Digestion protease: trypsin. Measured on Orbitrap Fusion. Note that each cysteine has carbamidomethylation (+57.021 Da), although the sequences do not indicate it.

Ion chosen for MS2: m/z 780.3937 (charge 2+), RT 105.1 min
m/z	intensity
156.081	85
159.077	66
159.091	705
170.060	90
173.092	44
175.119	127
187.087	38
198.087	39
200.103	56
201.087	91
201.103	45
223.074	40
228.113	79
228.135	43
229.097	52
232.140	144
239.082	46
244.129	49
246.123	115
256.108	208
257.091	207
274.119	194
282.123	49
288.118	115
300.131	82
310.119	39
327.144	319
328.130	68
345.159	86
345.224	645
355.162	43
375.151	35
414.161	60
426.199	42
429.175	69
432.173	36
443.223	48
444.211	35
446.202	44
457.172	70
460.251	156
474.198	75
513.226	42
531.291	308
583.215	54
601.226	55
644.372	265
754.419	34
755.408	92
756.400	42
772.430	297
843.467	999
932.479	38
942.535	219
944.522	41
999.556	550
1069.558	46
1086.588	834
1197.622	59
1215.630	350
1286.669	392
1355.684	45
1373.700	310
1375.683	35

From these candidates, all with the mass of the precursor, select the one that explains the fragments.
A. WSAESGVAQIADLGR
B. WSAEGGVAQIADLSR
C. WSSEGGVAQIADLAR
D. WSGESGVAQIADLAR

Option: A; peptide: WSAESGVAQIADLGR.

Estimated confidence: very high
Fragment ions: internal SA (159.077), imm(W) (159.091), internal AE-CO (173.092), y1+ (175.119), internal AQ (200.103), internal AE (201.087), internal GVA (228.135), y2+ (232.140), internal SGV (244.129), a2+ (246.123), b2-H2O+ (256.108), b2+ (274.119), internal SAE (288.118), b3-H2O+ (327.144), b3+ (345.159), y3+ (345.224), internal SAES (375.151), y4-NH3+ (443.223), a4+ (446.202), y4+ (460.251), b4+ (474.198), y5+ (531.291), y6+ (644.372), y7-H2O+ (754.419), y7-NH3+ (755.408), y7+ (772.430), y8+ (843.467), y9+ (942.535), y10+ (999.556), y11-NH3+ (1069.558), y11+ (1086.588), y12-H2O+ (1197.622), y12+ (1215.630), y13+ (1286.669), y14-H2O+ (1355.684), y14+ (1373.700)